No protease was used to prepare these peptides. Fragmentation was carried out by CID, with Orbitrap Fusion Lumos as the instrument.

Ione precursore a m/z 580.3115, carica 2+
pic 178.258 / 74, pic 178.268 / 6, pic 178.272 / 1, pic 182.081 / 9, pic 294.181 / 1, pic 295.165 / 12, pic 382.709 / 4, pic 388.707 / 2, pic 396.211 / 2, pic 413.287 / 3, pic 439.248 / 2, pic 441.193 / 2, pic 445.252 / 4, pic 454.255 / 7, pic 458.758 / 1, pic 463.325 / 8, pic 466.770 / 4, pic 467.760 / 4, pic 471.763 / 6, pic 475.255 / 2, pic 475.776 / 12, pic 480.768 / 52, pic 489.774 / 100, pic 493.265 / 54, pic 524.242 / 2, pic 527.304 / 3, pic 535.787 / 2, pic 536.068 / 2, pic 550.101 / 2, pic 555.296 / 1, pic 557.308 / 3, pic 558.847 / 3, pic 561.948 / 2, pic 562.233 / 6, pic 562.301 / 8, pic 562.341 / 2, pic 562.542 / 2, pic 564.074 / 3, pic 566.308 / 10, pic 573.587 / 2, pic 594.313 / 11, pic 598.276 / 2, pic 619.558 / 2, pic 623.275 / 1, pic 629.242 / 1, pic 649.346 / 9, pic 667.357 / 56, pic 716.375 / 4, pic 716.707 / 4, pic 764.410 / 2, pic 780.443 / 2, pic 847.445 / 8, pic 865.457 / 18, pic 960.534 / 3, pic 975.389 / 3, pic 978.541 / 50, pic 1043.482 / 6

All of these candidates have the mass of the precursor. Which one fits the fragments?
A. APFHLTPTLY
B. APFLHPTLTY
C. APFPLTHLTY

Pick A, APFHLTPTLY.

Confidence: 0.99
Assigned peaks:
* 182.081 = y(1)
* 295.165 = y(2)
* 396.211 = y(3)
* 493.265 = y(4)
* 594.313 = y(5)
* 566.308 = b(5)
* 667.357 = b(6)
* 764.410 = b(7)
* 382.709 = b(7) 2+
* 865.457 = b(8)
* 978.541 = b(9)
* 489.774 = b(9) 2+
* 475.255 = y(4)-H2O
* 535.787 = y(9)-H2O 2+
* 649.346 = b(6)-H2O
* 847.445 = b(8)-H2O
* 960.534 = b(9)-H2O
* 480.768 = b(9)-H2O 2+